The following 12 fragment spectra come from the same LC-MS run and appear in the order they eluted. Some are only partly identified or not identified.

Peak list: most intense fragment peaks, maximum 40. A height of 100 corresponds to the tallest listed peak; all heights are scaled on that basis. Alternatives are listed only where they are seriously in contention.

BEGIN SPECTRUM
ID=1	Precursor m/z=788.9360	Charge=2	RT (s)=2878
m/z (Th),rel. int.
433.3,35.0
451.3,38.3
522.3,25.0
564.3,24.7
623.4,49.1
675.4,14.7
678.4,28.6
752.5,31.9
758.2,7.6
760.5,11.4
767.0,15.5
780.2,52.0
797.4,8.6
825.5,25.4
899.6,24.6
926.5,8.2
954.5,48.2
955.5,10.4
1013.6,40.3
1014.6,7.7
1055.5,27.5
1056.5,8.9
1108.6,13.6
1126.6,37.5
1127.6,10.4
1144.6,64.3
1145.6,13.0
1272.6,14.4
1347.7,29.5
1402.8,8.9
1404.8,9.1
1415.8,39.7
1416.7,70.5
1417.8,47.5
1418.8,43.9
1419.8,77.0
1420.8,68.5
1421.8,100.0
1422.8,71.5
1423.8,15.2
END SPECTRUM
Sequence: (tmtpro)-QMNFETAK(tmtpro)
How sure: confident
Close rivals: none
Cleavages seen: 7 of 7
Measured neutral mass: 1575.857 Da
Peptide ends: one end was not made by the enzyme
Fragment annotation: 433.3 (b1), 451.3 (y1), 522.3 (y2), 564.3 (b2), 623.4 (y3), 678.4 (b3), 752.5 (y4), 780.2 (p-H2O++), 797.4 (a4), 825.5 (b4), 899.6 (y5), 926.5 (a5), 954.5 (b5), 955.5 (b5 iso1), 1013.6 (y6), 1014.6 (y6 iso1), 1055.5 (b6), 1056.5 (b6 iso1), 1108.6 (b7-H2O), 1126.6 (b7), 1127.6 (b7 iso1), 1144.6 (y7), 1145.6 (y7 iso1)

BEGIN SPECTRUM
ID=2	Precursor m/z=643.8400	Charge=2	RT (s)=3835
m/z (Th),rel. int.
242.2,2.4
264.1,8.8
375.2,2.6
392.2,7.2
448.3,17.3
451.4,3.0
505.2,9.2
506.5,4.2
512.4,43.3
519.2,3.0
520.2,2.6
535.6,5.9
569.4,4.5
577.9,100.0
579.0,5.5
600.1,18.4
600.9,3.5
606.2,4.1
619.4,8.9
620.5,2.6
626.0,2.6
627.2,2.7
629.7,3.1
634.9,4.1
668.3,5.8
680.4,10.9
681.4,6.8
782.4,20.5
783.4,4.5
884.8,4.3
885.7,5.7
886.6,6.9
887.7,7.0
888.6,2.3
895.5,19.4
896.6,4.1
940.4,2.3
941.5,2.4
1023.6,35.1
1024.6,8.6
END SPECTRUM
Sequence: (tmtpro)-NTVYLQMN
How sure: confident
Close rivals: none
Cleavages seen: 4 of 7
Measured neutral mass: 1285.665 Da
Peptide ends: one end was not made by the enzyme
Fragment annotation: 264.1 (y2), 375.2 (y3-NH3), 392.2 (y3), 505.2 (y4), 619.4 (b3), 620.5 (b3 iso1), 634.9 (p-H2O++), 668.3 (y5), 782.4 (b4), 783.4 (b4 iso1), 895.5 (b5), 896.6 (b5 iso1), 1023.6 (b6), 1024.6 (b6 iso1)

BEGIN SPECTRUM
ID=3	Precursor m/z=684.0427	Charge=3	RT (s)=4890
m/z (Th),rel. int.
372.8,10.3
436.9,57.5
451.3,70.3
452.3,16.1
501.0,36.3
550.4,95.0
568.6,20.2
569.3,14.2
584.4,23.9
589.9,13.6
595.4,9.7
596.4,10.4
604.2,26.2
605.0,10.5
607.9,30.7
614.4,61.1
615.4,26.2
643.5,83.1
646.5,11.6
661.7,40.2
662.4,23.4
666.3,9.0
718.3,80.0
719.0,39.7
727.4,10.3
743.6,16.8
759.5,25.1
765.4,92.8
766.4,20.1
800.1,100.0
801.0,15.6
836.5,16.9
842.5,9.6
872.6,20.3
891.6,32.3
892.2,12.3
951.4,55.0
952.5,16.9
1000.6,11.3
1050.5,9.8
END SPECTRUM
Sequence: (tmtpro)-VIELLQVDAPSDYQR
How sure: fairly confident
Close rivals: none
Cleavages seen: 6 of 14
Measured neutral mass: 2049.106 Da
Peptide ends: one end was not made by the enzyme
Fragment annotation: 550.4 (b7++), 589.9 (y10++), 607.9 (b8++), 643.5 (b9++), 646.5 (y11++ or b3), 759.5 (b4), 765.4 (y6), 766.4 (y6 iso1), 836.5 (y7), 872.6 (b5), 951.4 (y8), 952.5 (y8 iso1), 1000.6 (b6), 1050.5 (y9)

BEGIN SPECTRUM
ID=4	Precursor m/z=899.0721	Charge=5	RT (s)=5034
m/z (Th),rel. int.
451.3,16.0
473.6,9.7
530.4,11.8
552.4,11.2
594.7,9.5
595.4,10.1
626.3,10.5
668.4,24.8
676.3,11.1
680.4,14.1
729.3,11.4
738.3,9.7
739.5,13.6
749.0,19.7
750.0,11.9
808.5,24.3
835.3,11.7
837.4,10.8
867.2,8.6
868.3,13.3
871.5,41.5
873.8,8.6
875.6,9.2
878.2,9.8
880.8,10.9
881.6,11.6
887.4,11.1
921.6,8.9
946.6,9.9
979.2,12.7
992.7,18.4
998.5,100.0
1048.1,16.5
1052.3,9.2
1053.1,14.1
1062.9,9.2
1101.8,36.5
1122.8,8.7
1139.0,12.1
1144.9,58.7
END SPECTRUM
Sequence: (tmtpro)-ELEVNGIEFYPQK(tmtpro)EFDEDLEDK(tmtpro)TENDK(tmtpro) with an M+1 precursor
How sure: fairly confident
Close rivals: none
Cleavages seen: 7 of 26
Measured neutral mass: 4490.324 Da (M+1 peak)
Fragment annotation: 451.3 (y1), 676.3 (b3), 680.4 (y3), 871.5 (b5-H2O), 946.6 (b6), 998.5 (y17+++), 1101.8 (y19+++), 1144.9 (y20+++)

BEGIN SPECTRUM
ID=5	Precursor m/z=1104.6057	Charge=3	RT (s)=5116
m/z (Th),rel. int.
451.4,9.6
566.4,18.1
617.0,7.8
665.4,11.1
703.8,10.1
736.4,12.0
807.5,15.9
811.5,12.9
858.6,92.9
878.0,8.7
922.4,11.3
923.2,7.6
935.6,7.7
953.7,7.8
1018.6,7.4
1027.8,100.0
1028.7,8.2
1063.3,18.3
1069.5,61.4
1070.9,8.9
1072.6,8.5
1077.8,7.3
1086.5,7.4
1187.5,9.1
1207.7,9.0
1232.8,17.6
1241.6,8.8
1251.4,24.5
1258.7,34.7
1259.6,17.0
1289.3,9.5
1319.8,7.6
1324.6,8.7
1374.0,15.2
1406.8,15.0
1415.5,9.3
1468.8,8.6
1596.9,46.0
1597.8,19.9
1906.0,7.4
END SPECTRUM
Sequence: NAIAITNISSSDAPLQPLVSSPSLQAAVDK(tmtpro)
How sure: confident
Close rivals: none
Cleavages seen: 17 of 29
Measured neutral mass: 3310.795 Da
Fragment annotation: 451.4 (y1), 566.4 (y2), 617.0 (y9++), 665.4 (y3), 703.8 (y11++), 736.4 (y4), 807.5 (y5), 811.5 (b8), 858.6 (y14++), 922.4 (y15++), 935.6 (y6), 953.7 (b19++), 1018.6 (y17-H2O++), 1027.8 (y17++), 1063.3 (y18++), 1072.6 (b11), 1187.5 (b12), 1207.7 (y21++), 1232.8 (y9), 1241.6 (b13-NH3), 1251.4 (y22++), 1258.7 (b13), 1259.6 (b13 iso1), 1319.8 (y10), 1324.6 (b27++), 1374.0 (b28++), 1406.8 (y11), 1415.5 (y25++), 1468.8 (b15), 1596.9 (b16), 1597.8 (b16 iso1), 1906.0 (b19)

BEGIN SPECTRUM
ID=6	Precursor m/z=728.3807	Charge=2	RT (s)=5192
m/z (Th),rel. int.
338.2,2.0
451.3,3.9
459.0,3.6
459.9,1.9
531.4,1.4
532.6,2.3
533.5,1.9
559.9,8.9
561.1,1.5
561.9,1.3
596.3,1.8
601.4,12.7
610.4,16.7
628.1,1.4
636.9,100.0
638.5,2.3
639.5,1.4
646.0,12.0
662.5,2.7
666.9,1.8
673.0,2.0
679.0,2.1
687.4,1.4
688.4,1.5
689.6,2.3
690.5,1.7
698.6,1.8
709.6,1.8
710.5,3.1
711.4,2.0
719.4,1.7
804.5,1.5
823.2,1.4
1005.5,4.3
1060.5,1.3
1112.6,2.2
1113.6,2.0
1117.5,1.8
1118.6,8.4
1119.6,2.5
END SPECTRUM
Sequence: (tmtpro)-NQGNTWLTAF
How sure: tentative
Close rivals: none
Measured neutral mass: 1454.747 Da
Fragment annotation: 338.2 (y3), 451.3 (y4), 1005.5 (b6), 1118.6 (b7), 1119.6 (b7 iso1)

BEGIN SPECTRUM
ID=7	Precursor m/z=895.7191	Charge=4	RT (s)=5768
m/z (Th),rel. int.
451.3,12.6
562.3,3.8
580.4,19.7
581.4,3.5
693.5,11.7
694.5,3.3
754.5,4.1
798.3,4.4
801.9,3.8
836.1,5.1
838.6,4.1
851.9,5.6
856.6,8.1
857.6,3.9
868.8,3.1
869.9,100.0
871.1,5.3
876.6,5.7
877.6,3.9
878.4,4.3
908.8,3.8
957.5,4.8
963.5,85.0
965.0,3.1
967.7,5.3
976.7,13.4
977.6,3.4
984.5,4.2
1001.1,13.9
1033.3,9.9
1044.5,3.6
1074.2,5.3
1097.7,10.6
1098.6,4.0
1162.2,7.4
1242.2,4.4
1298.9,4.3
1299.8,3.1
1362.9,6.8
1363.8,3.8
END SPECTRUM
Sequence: (tmtpro)-ILANHADPNSGLDESILEEC(cam)LQYLEK(tmtpro)
How sure: confident
Close rivals: none
Cleavages seen: 11 of 25
Measured neutral mass: 3578.847 Da
Peptide ends: one end was not made by the enzyme
Fragment annotation: 451.3 (y1), 562.3 (y2-H2O), 580.4 (y2), 581.4 (y2 iso1), 693.5 (y3), 694.5 (y3 iso1), 754.5 (b12++), 838.6 (y4-H2O), 856.6 (y4), 857.6 (y4 iso1), 876.6 (b14++), 963.5 (b23+++), 976.7 (b16++), 984.5 (y5), 1033.3 (b17++), 1097.7 (y6 or b18++), 1162.2 (b19++), 1242.2 (b20++), 1298.9 (b21++), 1362.9 (b22++)

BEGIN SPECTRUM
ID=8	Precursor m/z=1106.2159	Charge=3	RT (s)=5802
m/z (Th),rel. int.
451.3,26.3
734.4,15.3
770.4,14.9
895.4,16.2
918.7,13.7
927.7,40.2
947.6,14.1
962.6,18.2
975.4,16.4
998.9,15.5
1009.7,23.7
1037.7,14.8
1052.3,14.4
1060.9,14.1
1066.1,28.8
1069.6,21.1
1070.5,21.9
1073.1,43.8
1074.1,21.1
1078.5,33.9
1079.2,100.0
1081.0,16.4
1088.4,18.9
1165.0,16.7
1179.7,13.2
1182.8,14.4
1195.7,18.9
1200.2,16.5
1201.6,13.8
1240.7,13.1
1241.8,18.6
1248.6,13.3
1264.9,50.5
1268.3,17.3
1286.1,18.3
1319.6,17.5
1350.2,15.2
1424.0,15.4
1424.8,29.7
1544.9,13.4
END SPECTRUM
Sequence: (tmtpro)-ELADYLC(cam)EDAQQLSLEDTFSTMK(tmtpro) with an M+1 precursor
How sure: tentative
Close rivals: none
Measured neutral mass: 3315.626 Da (M+1 peak)
Fragment annotation: 451.3 (y1), 770.4 (y4), 918.7 (b13-H2O++), 927.7 (b13++), 1009.7 (y15++ or b6), 1200.2 (b18++), 1201.6 (y18-H2O++), 1264.9 (b19-H2O++)

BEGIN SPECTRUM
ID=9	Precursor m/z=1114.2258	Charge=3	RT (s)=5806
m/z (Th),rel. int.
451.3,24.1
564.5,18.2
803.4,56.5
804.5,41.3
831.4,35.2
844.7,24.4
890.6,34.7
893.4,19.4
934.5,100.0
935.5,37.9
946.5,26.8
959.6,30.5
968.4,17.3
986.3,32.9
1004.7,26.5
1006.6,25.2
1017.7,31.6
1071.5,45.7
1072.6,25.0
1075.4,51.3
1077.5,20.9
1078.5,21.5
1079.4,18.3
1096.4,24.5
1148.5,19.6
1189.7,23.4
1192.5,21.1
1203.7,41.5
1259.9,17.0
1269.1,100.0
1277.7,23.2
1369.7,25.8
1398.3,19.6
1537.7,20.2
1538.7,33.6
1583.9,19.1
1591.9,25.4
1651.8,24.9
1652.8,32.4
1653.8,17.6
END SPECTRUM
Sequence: (tmtpro)-LQEFALAAEC(cam)YEQLGQLHPELEQYR with an M+1 precursor
How sure: fairly confident
Close rivals: none
Cleavages seen: 10 of 24
Measured neutral mass: 3339.656 Da (M+1 peak)
Fragment annotation: 893.4 (b5), 934.5 (y7), 935.5 (y7 iso1), 986.3 (b14++), 1006.6 (b6), 1071.5 (y8), 1072.6 (y8 iso1), 1077.5 (b7), 1078.5 (b16++), 1096.4 (y17++), 1148.5 (b8), 1203.7 (b18++), 1259.9 (y21++), 1277.7 (b9), 1369.7 (y11)

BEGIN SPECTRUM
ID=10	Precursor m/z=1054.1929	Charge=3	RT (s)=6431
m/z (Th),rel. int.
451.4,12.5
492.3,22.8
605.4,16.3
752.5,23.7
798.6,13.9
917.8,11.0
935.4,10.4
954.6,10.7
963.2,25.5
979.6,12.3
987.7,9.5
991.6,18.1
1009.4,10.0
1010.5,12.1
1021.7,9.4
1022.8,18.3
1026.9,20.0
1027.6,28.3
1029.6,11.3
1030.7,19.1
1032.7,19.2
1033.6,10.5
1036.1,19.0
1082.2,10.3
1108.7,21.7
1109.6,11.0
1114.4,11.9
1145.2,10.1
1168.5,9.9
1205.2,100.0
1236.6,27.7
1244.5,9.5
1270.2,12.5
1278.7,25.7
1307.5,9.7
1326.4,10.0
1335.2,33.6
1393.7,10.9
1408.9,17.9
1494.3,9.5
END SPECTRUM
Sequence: (tmtpro)-TIGTMDGANVEMAEEAGAENLFIFGLR
How sure: fairly confident
Close rivals: none
Cleavages seen: 10 of 26
Measured neutral mass: 3159.557 Da
Peptide ends: one end was not made by the enzyme
Fragment annotation: 492.3 (y4), 605.4 (y5), 752.5 (y6), 798.6 (b13++), 963.2 (b16++), 979.6 (y8), 991.6 (b17++), 1026.9 (b18++), 1082.2 (y20-H2O++), 1108.7 (y9), 1109.6 (y9 iso1), 1205.2 (b21++), 1236.6 (y11), 1278.7 (b22++), 1335.2 (b23++), 1393.7 (b11), 1408.9 (b24++)

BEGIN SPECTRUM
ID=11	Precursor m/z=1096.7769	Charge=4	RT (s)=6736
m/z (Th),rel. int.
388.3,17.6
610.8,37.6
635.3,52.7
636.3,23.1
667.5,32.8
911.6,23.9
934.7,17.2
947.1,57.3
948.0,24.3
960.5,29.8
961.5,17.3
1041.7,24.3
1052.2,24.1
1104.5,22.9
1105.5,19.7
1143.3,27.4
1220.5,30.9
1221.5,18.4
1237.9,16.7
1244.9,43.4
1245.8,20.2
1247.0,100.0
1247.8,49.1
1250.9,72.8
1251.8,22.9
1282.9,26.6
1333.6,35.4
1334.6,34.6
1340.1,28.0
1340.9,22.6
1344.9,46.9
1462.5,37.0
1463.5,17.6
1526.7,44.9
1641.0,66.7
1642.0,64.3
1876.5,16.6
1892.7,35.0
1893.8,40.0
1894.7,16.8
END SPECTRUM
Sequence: (tmtpro)-DYC(cam)GC(cam)M(ox)IIEDEDAPISITLDDTK(tmtpro)PDGSLPAIMGF
How sure: fairly confident
Close rivals: none
Cleavages seen: 12 of 33
Measured neutral mass: 4383.078 Da
Peptide ends: one end was not made by the enzyme
Fragment annotation: 610.8 (b7++), 635.3 (y6), 636.3 (y6 iso1), 667.5 (b8++), 911.6 (b12++), 934.7 (y15++), 947.1 (b13++), 960.5 (b5), 961.5 (b5 iso1), 1041.7 (y17++), 1052.2 (b15++), 1104.5 (y11), 1105.5 (y11 iso1), 1143.3 (b17-H2O++), 1220.5 (b7), 1221.5 (b7 iso1), 1237.9 (y21-H2O++), 1247.0 (y21++), 1333.6 (b8), 1334.6 (b8 iso1), 1340.1 (y23++), 1462.5 (b9), 1463.5 (b9 iso1), 1526.7 (y26++), 1641.0 (b23++), 1892.7 (b13), 1893.8 (b13 iso1)

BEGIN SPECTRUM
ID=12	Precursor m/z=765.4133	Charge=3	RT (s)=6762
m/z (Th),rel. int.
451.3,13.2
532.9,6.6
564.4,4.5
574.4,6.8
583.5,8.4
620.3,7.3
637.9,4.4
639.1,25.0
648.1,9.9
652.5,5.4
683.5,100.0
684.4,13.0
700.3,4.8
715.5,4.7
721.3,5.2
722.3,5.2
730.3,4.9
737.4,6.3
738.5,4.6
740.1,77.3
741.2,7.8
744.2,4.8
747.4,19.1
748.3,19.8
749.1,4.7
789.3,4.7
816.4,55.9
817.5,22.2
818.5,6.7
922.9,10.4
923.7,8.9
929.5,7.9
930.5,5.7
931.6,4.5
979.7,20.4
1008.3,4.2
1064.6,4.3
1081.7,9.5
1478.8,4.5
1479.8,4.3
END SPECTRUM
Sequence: (tmtpro)-IEQEFLTEALPVGLIGM(ox)N
How sure: tentative
Close rivals: none
Measured neutral mass: 2293.218 Da
Fragment annotation: 583.5 (b7++), 620.3 (y6), 648.1 (b8++), 683.5 (b9++), 740.1 (b10++), 816.4 (y8), 817.5 (y8 iso1), 922.9 (b14++), 929.5 (y9), 930.5 (y9 iso1), 979.7 (b15++), 1008.3 (b16++), 1064.6 (b6), 1081.7 (b17++), 1478.8 (b10), 1479.8 (b10 iso1)

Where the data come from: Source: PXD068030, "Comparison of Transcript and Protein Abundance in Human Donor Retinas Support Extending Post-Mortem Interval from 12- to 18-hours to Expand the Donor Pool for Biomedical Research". The sample material stems from Homo sapiens. Experimental condition: material: retina (macular punch inferior to fovea); mixed in multiplex: post-mortem interval 12 h and 18 h, 7 donors; fraction: high pH fraction 26% acetonitrile. The protease used was trypsin. How were the spectra acquired? On Orbitrap Eclipse, using CID. The fragment scans are low resolution (about ±0.5 m/z).